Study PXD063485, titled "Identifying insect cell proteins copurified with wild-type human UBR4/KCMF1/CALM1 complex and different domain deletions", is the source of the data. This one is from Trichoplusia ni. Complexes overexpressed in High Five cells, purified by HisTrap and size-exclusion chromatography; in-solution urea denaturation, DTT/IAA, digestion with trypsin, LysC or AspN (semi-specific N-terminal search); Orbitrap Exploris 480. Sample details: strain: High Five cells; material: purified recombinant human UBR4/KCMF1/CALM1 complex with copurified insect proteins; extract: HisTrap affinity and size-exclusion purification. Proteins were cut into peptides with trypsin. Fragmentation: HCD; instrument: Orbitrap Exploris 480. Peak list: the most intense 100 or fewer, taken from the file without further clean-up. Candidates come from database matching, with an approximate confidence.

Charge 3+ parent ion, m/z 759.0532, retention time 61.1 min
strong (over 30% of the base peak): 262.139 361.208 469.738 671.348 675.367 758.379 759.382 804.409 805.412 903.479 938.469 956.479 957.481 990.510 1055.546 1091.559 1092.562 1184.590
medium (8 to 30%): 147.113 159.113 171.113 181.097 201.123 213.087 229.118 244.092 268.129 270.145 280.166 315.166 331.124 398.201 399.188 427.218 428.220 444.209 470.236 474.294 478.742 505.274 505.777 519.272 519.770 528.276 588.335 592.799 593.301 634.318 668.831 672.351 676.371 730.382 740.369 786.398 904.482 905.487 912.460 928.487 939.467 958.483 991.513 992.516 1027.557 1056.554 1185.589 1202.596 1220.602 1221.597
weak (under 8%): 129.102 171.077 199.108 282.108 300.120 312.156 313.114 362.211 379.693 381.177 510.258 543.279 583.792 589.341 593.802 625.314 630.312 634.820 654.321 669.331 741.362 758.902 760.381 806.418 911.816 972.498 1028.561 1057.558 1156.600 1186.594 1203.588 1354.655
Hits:
  NETRVASPTVETSVESNIVDK | confident
Mods: none; Formula: C94H159N27O38; Monoisotopic mass: 2274.1339 Da; Intensity explained: 81%; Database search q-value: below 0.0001; Taxon: Trichoplusia ni; Neutral mass: 2274.138 Da
Peaks accounted for: 129.102 (y1-H2O); 147.113 (y1); 171.113 (internal-VA); 181.097 (internal-PT-H2O); 199.108 (internal-PT); 201.123 (internal-TV); 229.118 (internal-VE); 244.092 (b2); 262.139 (y2); 313.114 (internal-ESN-H2O); 315.166 (internal-SNI); 331.124 (internal-ESN); 361.208 (y3); 362.211 (y3 isotope); 379.693 (b7++); 427.218 (internal-PTVE); 444.209 (internal-ESNI); 469.738 (b9-H2O++); 470.236 (b9-H2O++ isotope); 474.294 (y4); 478.742 (b9++); 519.272 (b10-H2O++); 519.770 (b10-H2O++ isotope); 528.276 (b10++); 583.792 (b11-H2O++); 588.335 (y5); 589.341 (y5 isotope); 592.799 (b11++); 593.301 (b11++ isotope); 593.802 (b11++ 2nd isotope); 634.318 (b12-H2O++); 634.820 (b12-H2O++ isotope); 654.321 (b6-NH3); 671.348 (b6); 672.351 (b6 isotope); 675.367 (y6); 676.371 (y6 isotope); 740.369 (b7-H2O); 786.398 (y7-H2O); 804.409 (y7); 805.412 (y7 isotope); 806.418 (y7 2nd isotope); 903.479 (y8); 904.482 (y8 isotope); 905.487 (y8 2nd isotope); 928.487 (a9); 938.469 (b9-H2O); 939.467 (b9-H2O isotope); 956.479 (b9); 957.481 (b9 isotope); 958.483 (b9 2nd isotope); 972.498 (y9-H2O); 990.510 (y9); 991.513 (y9 isotope); 992.516 (y9 2nd isotope); 1027.557 (a10); 1028.561 (a10 isotope); 1055.546 (b10); 1056.554 (b10 isotope); 1057.558 (b10 2nd isotope); 1091.559 (y10); 1092.562 (y10 isotope); 1156.600 (a11); 1184.590 (b11); 1185.589 (b11 isotope); 1186.594 (b11 2nd isotope); 1202.596 (y11-H2O); 1220.602 (y11); 1221.597 (y11 isotope); 1354.655 (b13-H2O)